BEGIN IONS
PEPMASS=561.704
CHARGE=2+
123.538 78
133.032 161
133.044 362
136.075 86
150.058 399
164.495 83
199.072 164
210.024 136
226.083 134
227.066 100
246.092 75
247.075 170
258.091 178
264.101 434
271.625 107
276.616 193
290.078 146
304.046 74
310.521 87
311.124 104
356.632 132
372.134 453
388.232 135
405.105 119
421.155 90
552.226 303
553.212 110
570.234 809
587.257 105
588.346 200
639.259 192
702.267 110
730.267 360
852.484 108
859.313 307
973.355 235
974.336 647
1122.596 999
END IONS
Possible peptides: {"C[Carbamidomethyl]PNPTC[Carbamidomethyl]ENM": "99%"}
Formula: C42H67N13O17S3
Calculated mass: 1121.3940 Da
Share of listed intensity explained: 51%
Backbone bonds with an ion: 6 of 8
Protein: RNA-binding protein FUS (FUS, P35637)
Position in protein: 428-436
Protein's organism: Homo sapiens
Cleavage: one end was not made by the enzyme
Peak assignments:
| m/z | ion |
|---|---|
| 133.044 | a(1) |
| 150.058 | y(1) |
| 246.092 | y(2)-H2O |
| 247.075 | y(2)-NH3 |
| 258.091 | b(2) |
| 264.101 | y(2) |
| 290.078 | int(C[Carbamidomethyl]E) |
| 372.134 | b(3) |
| 552.226 | b(5)-H2O |
| 553.212 | b(5)-NH3 |
| 570.234 | b(5) |
| 702.267 | a(6) |
| 730.267 | b(6) |
| 859.313 | b(7) |
| 973.355 | b(8) |

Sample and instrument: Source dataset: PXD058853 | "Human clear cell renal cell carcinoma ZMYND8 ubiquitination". Material from Homo sapiens was analysed. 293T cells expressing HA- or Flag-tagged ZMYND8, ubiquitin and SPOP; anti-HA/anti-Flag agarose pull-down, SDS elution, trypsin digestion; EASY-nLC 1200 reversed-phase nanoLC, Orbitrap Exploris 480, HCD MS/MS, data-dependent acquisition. The sample: strain: HEK293T; material: cell lysate immunoprecipitate; genotype: overexpression of tagged ZMYND8, ubiquitin and SPOP. Proteins were digested with trypsin. Multiply charged fragments may be listed at their singly charged m/z, since the data were charge-deconvoluted.